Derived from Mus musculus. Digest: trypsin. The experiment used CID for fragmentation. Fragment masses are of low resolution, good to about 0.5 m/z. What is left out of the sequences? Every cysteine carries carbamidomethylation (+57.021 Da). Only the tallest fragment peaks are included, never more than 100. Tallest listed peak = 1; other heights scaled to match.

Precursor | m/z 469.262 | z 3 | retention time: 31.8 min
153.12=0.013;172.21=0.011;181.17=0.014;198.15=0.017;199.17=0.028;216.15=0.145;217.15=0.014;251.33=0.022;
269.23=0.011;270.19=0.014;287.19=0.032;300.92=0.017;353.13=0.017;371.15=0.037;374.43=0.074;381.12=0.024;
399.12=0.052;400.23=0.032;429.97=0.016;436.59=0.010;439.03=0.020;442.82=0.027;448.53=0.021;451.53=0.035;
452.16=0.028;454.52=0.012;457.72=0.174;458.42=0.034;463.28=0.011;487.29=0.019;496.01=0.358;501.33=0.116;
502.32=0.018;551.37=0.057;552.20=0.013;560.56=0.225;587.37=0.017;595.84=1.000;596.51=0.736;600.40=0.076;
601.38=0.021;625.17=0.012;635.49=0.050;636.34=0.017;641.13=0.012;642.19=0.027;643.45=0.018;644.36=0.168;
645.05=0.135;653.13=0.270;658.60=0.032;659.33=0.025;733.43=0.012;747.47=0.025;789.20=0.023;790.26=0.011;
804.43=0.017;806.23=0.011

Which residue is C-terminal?
Lysine (K).

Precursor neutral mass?
Applying (m/z − 1.00728) × 3 yields 1404.764 Da.

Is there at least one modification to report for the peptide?
Yes, it carries a heavy SILAC label on K11 and a heavy SILAC label on K12.

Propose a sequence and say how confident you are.
TNAENEFVTIK[Label:13C(6)]K[Label:13C(6)], probability 99%

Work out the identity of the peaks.
mz,ion
216.15,b2
251.33,y4^2+
374.43,y6^2+
399.12,b4-17
496.01,y8^2+
501.33,y4
502.32,y4 iso1
560.56,y9^2+ or b10^2+
595.84,y10^2+
600.40,y5
601.38,y5 iso1
642.19,b6-17
653.13,y11^2+
659.33,b6
747.47,y6

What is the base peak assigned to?
The peak at m/z 595.84 is y10^2+: the last 10 residues (AENEFVTIKK), charge 2+.

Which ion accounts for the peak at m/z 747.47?
m/z 747.47 is identified as y6, representing the last 6 residues (FVTIKK), charge 1+.

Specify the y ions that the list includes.
y4, y5, y6, y8, y10 and y11.

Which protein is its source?
Keratin, type II cytoskeletal 1 (Krt1, P04104), residues 286 to 297 (other genes whose proteins hold it: 1).